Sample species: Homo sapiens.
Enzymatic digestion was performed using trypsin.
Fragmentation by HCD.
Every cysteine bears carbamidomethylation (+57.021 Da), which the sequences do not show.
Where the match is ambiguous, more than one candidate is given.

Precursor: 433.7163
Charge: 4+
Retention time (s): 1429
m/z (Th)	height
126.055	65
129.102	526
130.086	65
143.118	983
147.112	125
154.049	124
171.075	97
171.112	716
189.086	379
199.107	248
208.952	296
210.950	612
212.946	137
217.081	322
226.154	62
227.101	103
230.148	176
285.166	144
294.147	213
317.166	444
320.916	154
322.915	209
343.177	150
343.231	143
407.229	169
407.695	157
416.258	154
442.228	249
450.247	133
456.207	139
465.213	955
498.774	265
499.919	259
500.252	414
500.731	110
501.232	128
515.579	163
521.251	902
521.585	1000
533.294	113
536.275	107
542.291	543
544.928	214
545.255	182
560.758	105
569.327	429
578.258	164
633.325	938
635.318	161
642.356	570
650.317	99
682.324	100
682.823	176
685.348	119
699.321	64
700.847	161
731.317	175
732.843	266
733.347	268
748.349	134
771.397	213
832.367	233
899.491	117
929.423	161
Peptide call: VAPTKDDKEDPELM[Oxidation]K
Match confidence: very high
PTMs: oxidation on M14
Mass error: -2.1 ppm
Share of listed intensity explained: 51%
Protein: Myelin transcription factor 1 (MYT1, Q01538)
Residues: 878-892
Protein's organism: Homo sapiens
Precursor neutral mass: 1730.836 Da
Residues the ladder does not order: K5-D6, D7-E9
Fragment assignments:
mz,ion
521.585,y13+++ 13C
143.118,a2
633.325,y5
521.251,y13+++
171.112,b2
129.102,y1-H2O
317.166,y5++
569.327,y5-CH4SO
733.347,y12++ 13C
732.843,y12++
442.228,int. PTKD
544.928,y14+++
294.147,y2
230.148,y2-CH4SO
731.317,y6-NH3
407.229,y3
700.847,y12-CH4SO++
285.166,y5-CH4SO++
343.231,y3-CH4SO
748.349,y6
147.112,y1
685.348,int. PTKDDK
536.275,y4
560.758,y9++
682.324,y11++
130.086,y1-NH3